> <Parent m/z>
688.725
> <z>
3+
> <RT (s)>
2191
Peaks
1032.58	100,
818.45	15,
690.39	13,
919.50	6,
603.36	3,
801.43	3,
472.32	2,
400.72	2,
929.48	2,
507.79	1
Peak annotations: [(818.45, "y7"), (1032.58, "b10"), (801.43, "y7-NH3"), (400.72, "y7-H2O²⁺"), (507.79, "b10-H2O²⁺")]
Candidate: MSLTLKSSLATLELLMQGK (confidence 0.60)
Observed mass: 2063.153 Da

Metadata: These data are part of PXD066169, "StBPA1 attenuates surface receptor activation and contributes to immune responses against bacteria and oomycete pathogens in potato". Species: Solanum tuberosum. Protease: trypsin. Source instrument: Q Exactive.